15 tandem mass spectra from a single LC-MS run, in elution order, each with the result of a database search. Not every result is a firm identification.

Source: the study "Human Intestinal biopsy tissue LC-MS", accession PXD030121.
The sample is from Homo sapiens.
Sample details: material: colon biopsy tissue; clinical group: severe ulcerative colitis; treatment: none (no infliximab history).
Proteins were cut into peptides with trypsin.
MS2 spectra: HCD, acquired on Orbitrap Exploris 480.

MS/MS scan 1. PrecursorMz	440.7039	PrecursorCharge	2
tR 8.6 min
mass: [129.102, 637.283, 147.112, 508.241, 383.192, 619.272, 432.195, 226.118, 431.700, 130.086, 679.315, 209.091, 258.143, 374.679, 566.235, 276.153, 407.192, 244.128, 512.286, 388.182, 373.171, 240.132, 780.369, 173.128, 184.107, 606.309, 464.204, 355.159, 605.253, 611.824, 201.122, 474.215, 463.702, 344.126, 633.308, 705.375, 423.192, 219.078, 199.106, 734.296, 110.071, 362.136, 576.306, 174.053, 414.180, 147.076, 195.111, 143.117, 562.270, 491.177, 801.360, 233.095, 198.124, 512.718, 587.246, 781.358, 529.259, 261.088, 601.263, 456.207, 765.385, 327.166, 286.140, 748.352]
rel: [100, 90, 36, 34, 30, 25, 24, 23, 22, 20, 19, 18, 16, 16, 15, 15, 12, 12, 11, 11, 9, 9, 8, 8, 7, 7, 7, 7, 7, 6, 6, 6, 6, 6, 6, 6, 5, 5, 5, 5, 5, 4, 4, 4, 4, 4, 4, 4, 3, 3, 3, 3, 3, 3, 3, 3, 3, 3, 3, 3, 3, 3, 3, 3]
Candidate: DKETMEK
Conf.: very high, 99%
Bond coverage: 6 of 6 | Observed mass: 879.393 Da
Marked peaks: [(129.10, "y1-H2O"), (130.09, "y1-NH3"), (147.11, "y1"), (226.12, "b2-H2O"), (233.10, "TM internal"), (244.13, "b2"), (258.14, "y2-H2O"), (261.09, "ME internal"), (276.15, "y2"), (344.13, "ETM-H2O internal"), (355.16, "b3-H2O"), (362.14, "ETM internal"), (373.17, "b3"), (374.68, "y6-NH3++"), (383.19, "y6++"), (407.19, "y3"), (431.70, "p-H2O++"), (432.20, "p-NH3++"), (456.21, "b4-H2O"), (474.22, "b4"), (491.18, "ETME internal"), (508.24, "y4"), (587.25, "b5-H2O"), (605.25, "b5"), (619.27, "y5-H2O"), (637.28, "y5"), (734.30, "b6"), (748.35, "y6-NH3"), (765.39, "y6")]

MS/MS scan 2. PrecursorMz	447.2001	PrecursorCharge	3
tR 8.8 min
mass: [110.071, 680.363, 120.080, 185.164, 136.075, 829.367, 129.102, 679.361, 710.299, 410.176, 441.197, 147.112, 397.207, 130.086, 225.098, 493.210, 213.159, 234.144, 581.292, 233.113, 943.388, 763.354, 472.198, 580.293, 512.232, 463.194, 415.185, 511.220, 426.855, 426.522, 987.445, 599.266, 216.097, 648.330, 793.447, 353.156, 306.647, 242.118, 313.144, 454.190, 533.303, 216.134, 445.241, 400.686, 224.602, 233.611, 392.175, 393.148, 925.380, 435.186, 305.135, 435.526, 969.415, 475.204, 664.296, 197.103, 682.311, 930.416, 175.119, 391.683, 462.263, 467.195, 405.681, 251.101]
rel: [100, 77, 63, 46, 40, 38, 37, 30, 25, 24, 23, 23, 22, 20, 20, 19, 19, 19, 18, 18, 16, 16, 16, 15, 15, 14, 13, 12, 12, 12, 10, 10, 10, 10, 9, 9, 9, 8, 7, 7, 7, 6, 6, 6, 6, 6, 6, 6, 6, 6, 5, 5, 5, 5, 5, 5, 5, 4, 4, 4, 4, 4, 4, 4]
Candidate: HSQGTFT[-18.0106]SDYSK
Conf.: high, 85%
Bond coverage: 10 of 11 | Observed mass: 1338.578 Da
Marked peaks: [(110.07, "H immonium"), (120.08, "F immonium"), (129.10, "y1-H2O"), (130.09, "y1-NH3"), (136.08, "Y immonium"), (147.11, "y1"), (197.10, "a2"), (216.10, "SQ internal"), (216.13, "y2-H2O"), (225.10, "b2"), (234.14, "y2"), (251.10, "YS internal"), (353.16, "b3"), (393.15, "b4-NH3"), (397.21, "y3"), (405.68, "b8-H2O++"), (410.18, "b4"), (415.19, "y7++"), (441.20, "p-H2O+++"), (463.19, "b9-H2O++"), (472.20, "b9++"), (493.21, "b5-H2O"), (511.22, "b5"), (512.23, "y4"), (599.27, "y5"), (664.30, "y6-H2O"), (682.31, "y6"), (829.37, "y7"), (925.38, "b9-H2O"), (930.42, "y8"), (943.39, "b9"), (987.45, "y9")]

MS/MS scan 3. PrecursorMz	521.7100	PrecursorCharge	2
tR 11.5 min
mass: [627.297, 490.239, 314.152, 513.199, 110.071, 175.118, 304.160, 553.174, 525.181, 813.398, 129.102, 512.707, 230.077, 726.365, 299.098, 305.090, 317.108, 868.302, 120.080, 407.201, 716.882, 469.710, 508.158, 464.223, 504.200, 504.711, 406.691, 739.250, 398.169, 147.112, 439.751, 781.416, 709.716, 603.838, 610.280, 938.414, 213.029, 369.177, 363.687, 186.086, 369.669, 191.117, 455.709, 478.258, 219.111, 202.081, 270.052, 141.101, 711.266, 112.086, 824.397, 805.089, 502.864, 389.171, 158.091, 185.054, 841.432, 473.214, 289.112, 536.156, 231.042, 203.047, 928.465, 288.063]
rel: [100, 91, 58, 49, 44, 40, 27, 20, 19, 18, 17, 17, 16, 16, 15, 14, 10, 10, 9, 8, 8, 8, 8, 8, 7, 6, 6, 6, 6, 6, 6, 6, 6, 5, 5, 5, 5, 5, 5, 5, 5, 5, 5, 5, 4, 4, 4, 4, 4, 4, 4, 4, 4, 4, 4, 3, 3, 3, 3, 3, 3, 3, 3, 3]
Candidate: C[+39.9949]SGQHWER
Conf.: moderate, 75%
Observed mass: 1041.405 Da
Marked peaks: [(110.07, "H immonium"), (112.09, "R-NH3 immonium"), (158.09, "y1-NH3"), (175.12, "y1"), (186.09, "GQ internal"), (203.05, "a2"), (213.03, "b2-H2O"), (231.04, "b2"), (270.05, "b3-H2O"), (288.06, "b3"), (304.16, "y2"), (314.15, "y4++"), (369.18, "y5-H2O++"), (369.67, "y5-NH3++"), (406.69, "y6++"), (473.21, "y3-NH3"), (490.24, "y3"), (512.71, "p-H2O++"), (513.20, "p-NH3++"), (525.18, "a5"), (536.16, "b5-NH3"), (553.17, "b5"), (627.30, "y4"), (868.30, "b7")]

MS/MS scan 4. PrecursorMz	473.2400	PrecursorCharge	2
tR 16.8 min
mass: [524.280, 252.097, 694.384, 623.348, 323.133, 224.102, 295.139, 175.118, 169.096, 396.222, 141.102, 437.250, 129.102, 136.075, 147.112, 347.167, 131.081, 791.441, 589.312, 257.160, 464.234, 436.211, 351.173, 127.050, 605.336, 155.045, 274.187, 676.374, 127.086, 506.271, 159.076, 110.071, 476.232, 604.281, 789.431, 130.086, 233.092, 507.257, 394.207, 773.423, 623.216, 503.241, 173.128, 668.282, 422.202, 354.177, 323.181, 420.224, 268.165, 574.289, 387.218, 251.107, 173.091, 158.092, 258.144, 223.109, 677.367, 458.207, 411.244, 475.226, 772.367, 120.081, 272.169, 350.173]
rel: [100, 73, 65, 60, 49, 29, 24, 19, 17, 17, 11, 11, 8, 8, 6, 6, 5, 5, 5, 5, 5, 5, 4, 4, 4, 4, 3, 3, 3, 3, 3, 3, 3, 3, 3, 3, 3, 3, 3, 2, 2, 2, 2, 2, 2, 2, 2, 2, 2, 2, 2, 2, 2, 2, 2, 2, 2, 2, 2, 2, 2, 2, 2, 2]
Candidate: GN[-17.0265]PAVSYVR
Conf.: moderate, 75%
Observed mass: 944.465 Da
Marked peaks: [(127.05, "a2"), (136.08, "Y immonium"), (141.10, "PA-CO internal"), (155.05, "b2"), (158.09, "y1-NH3"), (169.10, "PA internal"), (175.12, "y1"), (224.10, "a3"), (252.10, "b3"), (257.16, "y2-NH3"), (258.14, "AVS internal"), (268.17, "PAV internal"), (274.19, "y2"), (295.14, "a4"), (323.13, "b4"), (387.22, "y7-H2O++"), (394.21, "a5"), (396.22, "y7++"), (420.22, "y3-NH3"), (422.20, "b5"), (437.25, "y3"), (464.23, "p-H2O++"), (506.27, "y4-H2O"), (507.26, "y4-NH3"), (524.28, "y4"), (605.34, "y5-H2O"), (623.35, "y5"), (676.37, "y6-H2O"), (694.38, "y6"), (773.42, "y7-H2O"), (791.44, "y7")]

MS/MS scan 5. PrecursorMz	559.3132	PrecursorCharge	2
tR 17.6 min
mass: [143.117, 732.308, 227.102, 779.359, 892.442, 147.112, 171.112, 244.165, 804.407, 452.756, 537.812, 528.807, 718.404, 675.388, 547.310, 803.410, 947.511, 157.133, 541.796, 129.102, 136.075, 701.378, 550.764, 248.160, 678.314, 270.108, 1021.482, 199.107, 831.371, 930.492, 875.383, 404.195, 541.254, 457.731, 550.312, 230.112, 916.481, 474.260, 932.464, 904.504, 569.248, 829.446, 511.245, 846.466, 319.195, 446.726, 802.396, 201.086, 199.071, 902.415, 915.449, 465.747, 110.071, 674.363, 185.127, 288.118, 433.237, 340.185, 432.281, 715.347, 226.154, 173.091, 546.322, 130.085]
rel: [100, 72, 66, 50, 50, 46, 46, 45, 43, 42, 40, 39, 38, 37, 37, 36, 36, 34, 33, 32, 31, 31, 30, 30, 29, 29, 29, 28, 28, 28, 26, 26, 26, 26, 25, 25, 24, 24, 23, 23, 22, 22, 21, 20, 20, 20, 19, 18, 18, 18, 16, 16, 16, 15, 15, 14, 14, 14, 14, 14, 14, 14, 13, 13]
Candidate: GLTQK[+43.0058]DLATK
Conf.: high, 90%
Bond coverage: 8 of 9 | Observed mass: 1116.612 Da
Marked peaks: [(129.10, "y1-H2O"), (130.09, "y1-NH3"), (143.12, "a2"), (147.11, "y1"), (171.11, "b2"), (244.17, "a3"), (248.16, "y2"), (319.20, "y3"), (432.28, "y4"), (465.75, "y8-NH3++"), (474.26, "y8++"), (547.31, "y5"), (550.31, "p-H2O++"), (701.38, "y6-NH3"), (718.40, "y6"), (829.45, "y7-NH3"), (846.47, "y7"), (930.49, "y8-NH3"), (947.51, "y8")]

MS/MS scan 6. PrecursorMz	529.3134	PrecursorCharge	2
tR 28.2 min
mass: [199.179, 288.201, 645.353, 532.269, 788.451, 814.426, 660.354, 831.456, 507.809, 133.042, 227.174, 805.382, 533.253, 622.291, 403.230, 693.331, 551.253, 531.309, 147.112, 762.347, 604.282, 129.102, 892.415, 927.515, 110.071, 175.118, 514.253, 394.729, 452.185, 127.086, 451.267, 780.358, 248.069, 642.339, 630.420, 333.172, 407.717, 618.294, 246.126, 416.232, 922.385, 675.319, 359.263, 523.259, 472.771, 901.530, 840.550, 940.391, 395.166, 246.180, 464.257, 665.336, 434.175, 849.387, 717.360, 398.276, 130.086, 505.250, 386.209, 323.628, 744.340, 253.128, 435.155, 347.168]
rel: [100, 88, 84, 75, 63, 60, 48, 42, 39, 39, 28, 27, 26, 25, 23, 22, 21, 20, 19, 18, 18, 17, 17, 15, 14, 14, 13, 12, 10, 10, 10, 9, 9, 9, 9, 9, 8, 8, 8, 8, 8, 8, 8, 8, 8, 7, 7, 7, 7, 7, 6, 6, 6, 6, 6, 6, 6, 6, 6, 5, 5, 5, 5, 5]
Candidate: LIK[+43.0058]EGDIVK
Conf.: low, 45%
Runners-up: ILK[+43.0058]EGDLVK, low, 45%
Mass alone cannot separate the I and L versions.
Observed mass: 1056.612 Da
Marked peaks for the leading candidate: [(129.10, "y1-H2O"), (130.09, "y1-NH3"), (147.11, "y1"), (199.18, "a2"), (227.17, "b2"), (246.18, "y2"), (359.26, "y3"), (398.28, "b3"), (407.72, "y7-NH3++"), (416.23, "y7++"), (464.26, "y8-NH3++"), (472.77, "y8++"), (531.31, "y5"), (642.34, "y6-H2O"), (660.35, "y6"), (814.43, "y7-NH3"), (831.46, "y7"), (927.52, "y8-NH3")]

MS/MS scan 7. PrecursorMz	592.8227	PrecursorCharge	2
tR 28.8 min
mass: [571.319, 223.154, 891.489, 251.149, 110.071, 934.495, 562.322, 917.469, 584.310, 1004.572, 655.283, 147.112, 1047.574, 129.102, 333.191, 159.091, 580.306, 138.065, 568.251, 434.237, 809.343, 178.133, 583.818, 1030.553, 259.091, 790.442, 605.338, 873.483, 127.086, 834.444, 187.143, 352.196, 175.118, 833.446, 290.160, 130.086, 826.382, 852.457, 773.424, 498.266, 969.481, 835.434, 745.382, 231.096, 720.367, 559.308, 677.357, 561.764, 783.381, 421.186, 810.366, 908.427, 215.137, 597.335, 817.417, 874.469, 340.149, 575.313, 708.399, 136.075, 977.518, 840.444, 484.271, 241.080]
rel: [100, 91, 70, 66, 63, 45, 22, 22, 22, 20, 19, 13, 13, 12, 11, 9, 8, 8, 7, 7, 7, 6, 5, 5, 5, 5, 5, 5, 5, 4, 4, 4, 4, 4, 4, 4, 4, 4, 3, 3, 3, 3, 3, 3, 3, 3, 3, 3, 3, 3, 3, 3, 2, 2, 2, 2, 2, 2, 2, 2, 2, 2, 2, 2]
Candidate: HITLDK[+43.0058]TWK
Conf.: high, 90%
Bond coverage: 8 of 8 | Observed mass: 1183.631 Da
Marked peaks: [(110.07, "H immonium"), (129.10, "y1-H2O"), (130.09, "y1-NH3"), (147.11, "y1"), (159.09, "W immonium"), (187.14, "IT-CO internal"), (215.14, "IT internal"), (223.15, "a2"), (251.15, "b2"), (333.19, "y2"), (352.20, "b3"), (434.24, "y3"), (580.31, "b5"), (583.82, "p-H2O++"), (584.31, "p-NH3++"), (605.34, "y4"), (720.37, "y5"), (833.45, "y6"), (834.44, "b7-H2O"), (835.43, "b7-NH3"), (852.46, "b7"), (917.47, "y7-NH3"), (934.50, "y7"), (1030.55, "y8-NH3"), (1047.57, "y8")]

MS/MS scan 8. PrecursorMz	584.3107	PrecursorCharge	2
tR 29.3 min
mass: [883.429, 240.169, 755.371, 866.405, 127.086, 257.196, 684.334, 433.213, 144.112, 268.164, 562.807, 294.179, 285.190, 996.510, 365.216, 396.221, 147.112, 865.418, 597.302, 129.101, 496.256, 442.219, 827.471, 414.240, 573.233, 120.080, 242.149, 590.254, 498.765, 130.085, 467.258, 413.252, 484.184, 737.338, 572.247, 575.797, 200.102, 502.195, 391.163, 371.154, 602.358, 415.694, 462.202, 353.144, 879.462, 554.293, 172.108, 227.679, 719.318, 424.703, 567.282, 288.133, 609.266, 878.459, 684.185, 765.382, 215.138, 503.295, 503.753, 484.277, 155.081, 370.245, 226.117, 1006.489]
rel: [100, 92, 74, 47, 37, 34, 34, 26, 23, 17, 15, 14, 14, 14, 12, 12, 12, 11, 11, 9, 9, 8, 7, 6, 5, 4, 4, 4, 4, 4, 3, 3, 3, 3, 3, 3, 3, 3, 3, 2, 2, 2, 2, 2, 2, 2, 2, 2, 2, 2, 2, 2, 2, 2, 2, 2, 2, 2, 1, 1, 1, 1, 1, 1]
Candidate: K[+43.0058]IQASTMAFK
Conf.: high, 90%
Bond coverage: 9 of 9 | Observed mass: 1166.607 Da
Marked peaks: [(120.08, "F immonium"), (129.10, "y1-H2O"), (130.09, "y1-NH3"), (144.11, "a1"), (147.11, "y1"), (172.11, "QA-CO internal"), (200.10, "QA internal"), (242.15, "IQ internal"), (257.20, "a2"), (268.16, "b2-NH3"), (285.19, "b2"), (294.18, "y2"), (365.22, "y3"), (391.16, "ASTM internal"), (396.22, "b3-NH3"), (413.25, "b3"), (433.21, "y8-H2O++"), (442.22, "y8++"), (467.26, "b4-NH3"), (496.26, "y4"), (554.29, "b5-NH3"), (575.80, "p-NH3++"), (597.30, "y5"), (684.33, "y6"), (755.37, "y7"), (865.42, "y8-H2O"), (866.41, "y8-NH3"), (883.43, "y8"), (996.51, "y9")]

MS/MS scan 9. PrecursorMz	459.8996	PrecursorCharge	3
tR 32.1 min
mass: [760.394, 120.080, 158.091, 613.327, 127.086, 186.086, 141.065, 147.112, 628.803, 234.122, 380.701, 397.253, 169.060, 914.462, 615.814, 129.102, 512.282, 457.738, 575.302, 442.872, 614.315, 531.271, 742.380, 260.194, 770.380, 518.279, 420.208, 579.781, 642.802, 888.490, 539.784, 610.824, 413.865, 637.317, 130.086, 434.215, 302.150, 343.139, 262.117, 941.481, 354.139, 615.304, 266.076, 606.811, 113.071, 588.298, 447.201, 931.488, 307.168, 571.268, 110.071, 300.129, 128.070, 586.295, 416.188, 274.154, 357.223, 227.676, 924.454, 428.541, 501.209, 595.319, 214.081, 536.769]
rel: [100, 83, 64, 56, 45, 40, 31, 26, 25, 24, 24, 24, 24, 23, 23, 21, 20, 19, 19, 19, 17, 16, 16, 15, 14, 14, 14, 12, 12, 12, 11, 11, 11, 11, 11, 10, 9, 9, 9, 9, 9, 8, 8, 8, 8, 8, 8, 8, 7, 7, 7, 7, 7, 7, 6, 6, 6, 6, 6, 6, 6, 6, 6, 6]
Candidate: NANFK[+43.0058]FTDHLK
Conf.: moderate, 80%
Runners-up: [+43.0058]-NANFKFTDHLK, very low, 10%
Same sequence; the site is what is uncertain.
Observed mass: 1376.677 Da
Marked peaks for the leading candidate: [(110.07, "H immonium"), (120.08, "F immonium"), (129.10, "y1-H2O"), (130.09, "y1-NH3"), (147.11, "y1"), (158.09, "a2"), (169.06, "b2-NH3"), (186.09, "b2"), (234.12, "NF-CO internal"), (260.19, "y2"), (262.12, "NF internal"), (300.13, "b3"), (307.17, "y5++"), (354.14, "TDH internal"), (380.70, "y6++"), (397.25, "y3"), (447.20, "b4"), (457.74, "y7-NH3++"), (501.21, "FTDH internal"), (512.28, "y4"), (531.27, "y8-NH3++"), (539.78, "y8++"), (588.30, "y9-NH3++"), (595.32, "y5-H2O"), (613.33, "y5"), (742.38, "y6-H2O"), (760.39, "y6"), (914.46, "y7-NH3"), (931.49, "y7")]

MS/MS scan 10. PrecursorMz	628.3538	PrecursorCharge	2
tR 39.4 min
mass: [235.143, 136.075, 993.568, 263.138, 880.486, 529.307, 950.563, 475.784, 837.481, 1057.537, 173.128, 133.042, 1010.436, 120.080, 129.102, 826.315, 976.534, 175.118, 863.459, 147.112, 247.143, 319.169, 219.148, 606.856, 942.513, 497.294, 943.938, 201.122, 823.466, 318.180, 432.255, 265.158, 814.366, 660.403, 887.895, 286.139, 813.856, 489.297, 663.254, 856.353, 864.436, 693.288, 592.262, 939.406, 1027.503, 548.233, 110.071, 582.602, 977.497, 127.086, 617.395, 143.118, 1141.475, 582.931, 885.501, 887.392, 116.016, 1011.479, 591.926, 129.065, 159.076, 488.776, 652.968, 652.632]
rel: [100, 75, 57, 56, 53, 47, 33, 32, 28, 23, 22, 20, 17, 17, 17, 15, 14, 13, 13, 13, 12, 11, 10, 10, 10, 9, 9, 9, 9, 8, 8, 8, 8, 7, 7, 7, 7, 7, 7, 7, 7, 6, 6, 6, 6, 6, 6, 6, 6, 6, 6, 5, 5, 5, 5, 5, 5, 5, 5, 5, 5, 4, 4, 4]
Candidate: YVLGYK[+43.0058]QTLK
Conf.: high, 85%
Bond coverage: 6 of 9 | Observed mass: 1254.693 Da
Marked peaks: [(129.10, "y1-H2O"), (136.08, "Y immonium"), (147.11, "y1"), (235.14, "a2"), (263.14, "b2"), (488.78, "y8-NH3++"), (489.30, "y4"), (497.29, "y8++"), (660.40, "y5"), (823.47, "y6"), (863.46, "y7-NH3"), (880.49, "y7"), (976.53, "y8-NH3"), (993.57, "y8")]

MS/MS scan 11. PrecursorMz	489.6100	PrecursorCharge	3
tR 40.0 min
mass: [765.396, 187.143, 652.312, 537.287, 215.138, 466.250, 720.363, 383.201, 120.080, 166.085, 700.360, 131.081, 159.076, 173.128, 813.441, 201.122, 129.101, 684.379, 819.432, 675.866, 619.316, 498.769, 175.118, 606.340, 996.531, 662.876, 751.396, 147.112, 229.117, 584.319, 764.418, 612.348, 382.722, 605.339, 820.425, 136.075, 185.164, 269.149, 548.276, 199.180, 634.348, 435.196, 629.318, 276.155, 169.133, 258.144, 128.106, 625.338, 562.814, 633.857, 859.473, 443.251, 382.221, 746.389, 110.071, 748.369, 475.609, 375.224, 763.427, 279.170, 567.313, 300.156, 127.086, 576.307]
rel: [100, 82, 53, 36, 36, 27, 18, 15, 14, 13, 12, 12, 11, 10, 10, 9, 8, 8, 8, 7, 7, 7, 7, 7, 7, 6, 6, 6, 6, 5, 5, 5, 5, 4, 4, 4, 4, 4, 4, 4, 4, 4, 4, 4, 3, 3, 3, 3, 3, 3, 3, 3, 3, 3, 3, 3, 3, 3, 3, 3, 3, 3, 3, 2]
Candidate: VTVK[+43.0058]HLEEIVEK
Conf.: low, 40%
Observed mass: 1465.808 Da
Marked peaks: [(110.07, "H immonium"), (129.10, "y1-H2O"), (147.11, "y1"), (173.13, "a2"), (201.12, "b2"), (258.14, "y2-H2O"), (276.16, "y2"), (375.22, "y3"), (498.77, "y8++"), (584.32, "y9++"), (625.34, "y10-NH3++"), (633.86, "y10++"), (675.87, "y11-NH3++"), (684.38, "y11++"), (746.39, "y6"), (859.47, "y7"), (996.53, "y8")]

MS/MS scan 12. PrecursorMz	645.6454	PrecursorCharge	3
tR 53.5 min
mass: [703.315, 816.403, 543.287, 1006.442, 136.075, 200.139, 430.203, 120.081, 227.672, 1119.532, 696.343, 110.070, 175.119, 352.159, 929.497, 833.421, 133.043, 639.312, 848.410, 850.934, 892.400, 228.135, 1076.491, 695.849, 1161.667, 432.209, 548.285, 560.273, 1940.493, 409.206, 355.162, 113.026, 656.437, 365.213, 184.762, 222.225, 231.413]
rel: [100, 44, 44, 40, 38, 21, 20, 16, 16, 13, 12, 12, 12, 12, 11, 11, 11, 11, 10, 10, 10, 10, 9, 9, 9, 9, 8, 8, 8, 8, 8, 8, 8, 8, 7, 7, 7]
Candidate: NLNEKDYELLC[+57.0215]LDGT[-18.0106]R
Conf.: very low, 25%
Runners-up: NLNEKDYELLC[+57.0215]LD[-18.0106]GTR, very low, 15%
Same sequence; the site is what is uncertain.
Observed mass: 1933.914 Da
Marked peaks for the leading candidate: [(133.04, "C(cam) immonium"), (136.08, "Y immonium"), (175.12, "y1"), (200.14, "a2"), (228.14, "b2"), (352.16, "y6++"), (430.20, "y4"), (543.29, "y5"), (560.27, "b9++"), (696.34, "b6-H2O"), (703.32, "y6"), (816.40, "y7"), (929.50, "y8"), (1006.44, "b8"), (1119.53, "b9")]

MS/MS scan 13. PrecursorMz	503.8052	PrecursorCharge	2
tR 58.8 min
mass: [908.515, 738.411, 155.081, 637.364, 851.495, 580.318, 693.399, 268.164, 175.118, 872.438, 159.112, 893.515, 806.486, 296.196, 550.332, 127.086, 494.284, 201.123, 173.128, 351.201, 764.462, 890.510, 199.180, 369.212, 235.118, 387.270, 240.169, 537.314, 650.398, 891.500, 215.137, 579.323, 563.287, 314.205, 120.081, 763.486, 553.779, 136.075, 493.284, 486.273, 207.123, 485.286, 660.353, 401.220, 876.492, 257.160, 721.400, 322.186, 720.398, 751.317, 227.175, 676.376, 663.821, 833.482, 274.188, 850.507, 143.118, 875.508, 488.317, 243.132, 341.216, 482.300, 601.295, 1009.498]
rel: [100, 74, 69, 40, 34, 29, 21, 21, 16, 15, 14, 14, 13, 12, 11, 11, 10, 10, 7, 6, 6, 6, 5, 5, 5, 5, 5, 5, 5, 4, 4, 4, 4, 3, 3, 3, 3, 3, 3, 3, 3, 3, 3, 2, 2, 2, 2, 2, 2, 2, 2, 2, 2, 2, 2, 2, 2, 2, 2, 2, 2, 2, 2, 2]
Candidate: LSLISK[+43.0058]FR
Conf.: high, 90%
Bond coverage: 7 of 7 | Observed mass: 1005.596 Da
Marked peaks: [(120.08, "F immonium"), (173.13, "a2"), (175.12, "y1"), (201.12, "b2"), (296.20, "b3-H2O"), (314.21, "b3"), (322.19, "y2"), (493.28, "y3"), (563.29, "y4-NH3"), (580.32, "y4"), (676.38, "y5-NH3"), (693.40, "y5"), (806.49, "y6"), (875.51, "y7-H2O"), (876.49, "y7-NH3"), (893.52, "y7")]

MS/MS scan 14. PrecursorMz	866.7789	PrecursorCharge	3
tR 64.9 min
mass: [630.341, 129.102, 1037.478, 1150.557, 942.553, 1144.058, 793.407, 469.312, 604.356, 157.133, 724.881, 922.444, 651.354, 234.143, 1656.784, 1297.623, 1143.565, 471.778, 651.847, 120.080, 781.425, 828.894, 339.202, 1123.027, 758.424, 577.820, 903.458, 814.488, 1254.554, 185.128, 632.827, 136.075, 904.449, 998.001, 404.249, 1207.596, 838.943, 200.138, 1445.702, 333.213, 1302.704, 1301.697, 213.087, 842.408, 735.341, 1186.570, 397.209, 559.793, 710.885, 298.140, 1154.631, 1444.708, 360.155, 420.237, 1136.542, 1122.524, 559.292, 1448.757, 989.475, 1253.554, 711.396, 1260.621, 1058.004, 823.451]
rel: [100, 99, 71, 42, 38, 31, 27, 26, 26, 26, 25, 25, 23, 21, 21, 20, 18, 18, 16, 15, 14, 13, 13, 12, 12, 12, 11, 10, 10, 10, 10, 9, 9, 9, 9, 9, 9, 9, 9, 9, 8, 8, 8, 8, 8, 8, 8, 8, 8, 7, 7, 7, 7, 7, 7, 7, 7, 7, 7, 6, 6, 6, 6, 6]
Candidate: AIKPGHPLQPDFFLDEYPEAVSK
Conf.: very high, 99%
Bond coverage: 15 of 22 | Observed mass: 2597.315 Da
Marked peaks: [(120.08, "F immonium"), (129.10, "y1-H2O"), (136.08, "Y immonium"), (157.13, "a2"), (185.13, "b2"), (213.09, "PD internal"), (234.14, "y2"), (298.14, "PEA internal"), (333.21, "y3"), (339.20, "PLQ internal"), (360.16, "PDF internal"), (397.21, "y7++"), (404.25, "y4"), (420.24, "KPGH internal"), (471.78, "b9++"), (577.82, "b11++"), (604.36, "b6"), (630.34, "y6"), (651.35, "b12++"), (724.88, "b13++"), (781.43, "b14++"), (793.41, "y7"), (814.49, "b8"), (828.89, "y14++"), (838.94, "b15++"), (903.46, "b16++"), (904.45, "y8-H2O"), (922.44, "y8"), (942.55, "b9"), (989.48, "y17-NH3++"), (998.00, "y17++"), (1037.48, "y9"), (1058.00, "y18-NH3++"), (1143.57, "y20++"), (1144.06, "y20++ M+1"), (1150.56, "y10"), (1154.63, "b11"), (1207.60, "y21++"), (1297.62, "y11"), (1301.70, "b12"), (1302.70, "b12 M+1"), (1444.71, "y12"), (1445.70, "y12 M+1"), (1448.76, "b13"), (1656.78, "y14")]

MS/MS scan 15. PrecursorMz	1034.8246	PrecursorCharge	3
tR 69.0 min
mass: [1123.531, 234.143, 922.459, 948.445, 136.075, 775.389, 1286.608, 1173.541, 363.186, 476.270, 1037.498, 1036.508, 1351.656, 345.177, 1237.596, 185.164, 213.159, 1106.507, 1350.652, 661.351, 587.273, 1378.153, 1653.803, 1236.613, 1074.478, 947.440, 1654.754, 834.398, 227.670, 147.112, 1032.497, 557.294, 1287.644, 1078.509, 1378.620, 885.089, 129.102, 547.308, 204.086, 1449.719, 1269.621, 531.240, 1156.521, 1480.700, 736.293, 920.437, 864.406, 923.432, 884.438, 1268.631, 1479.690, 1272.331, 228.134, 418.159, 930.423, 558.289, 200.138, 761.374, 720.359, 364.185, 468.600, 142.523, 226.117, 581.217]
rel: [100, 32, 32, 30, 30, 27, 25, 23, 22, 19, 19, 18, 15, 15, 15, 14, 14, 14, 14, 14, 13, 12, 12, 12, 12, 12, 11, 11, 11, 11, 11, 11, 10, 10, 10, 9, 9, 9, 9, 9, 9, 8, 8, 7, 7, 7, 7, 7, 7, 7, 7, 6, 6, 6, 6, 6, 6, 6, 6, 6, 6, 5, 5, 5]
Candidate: VITN[+0.9840]QYNNPAGLYSSENISNFNNALESK
Conf.: high, 85%
Runners-up: VITNQ[+0.9840]YNNPAGLYSSENISNFNNALESK, very low, 10%
Same sequence; the site is what is uncertain.
Bond coverage: 20 of 27 | Observed mass: 3101.452 Da
Marked peaks for the leading candidate: [(129.10, "y1-H2O"), (136.08, "Y immonium"), (147.11, "y1"), (185.16, "a2"), (200.14, "NI-CO internal"), (213.16, "b2"), (226.12, "PAG internal"), (228.13, "NI internal"), (234.14, "y2"), (345.18, "y3-H2O"), (363.19, "y3"), (364.19, "LYS internal"), (476.27, "y4"), (547.31, "y5"), (557.29, "b5"), (661.35, "y6"), (720.36, "b6"), (775.39, "y7"), (834.40, "b7"), (920.44, "a8"), (922.46, "y8"), (930.42, "b8-H2O"), (948.45, "b8"), (1036.51, "y9"), (1106.51, "y10-NH3"), (1123.53, "y10"), (1156.52, "b11-NH3"), (1173.54, "b11"), (1236.61, "y11"), (1268.63, "b12-H2O"), (1269.62, "b12-NH3"), (1350.65, "y12"), (1351.66, "y12 M+1"), (1449.72, "b13"), (1479.69, "y13"), (1480.70, "y13 M+1")]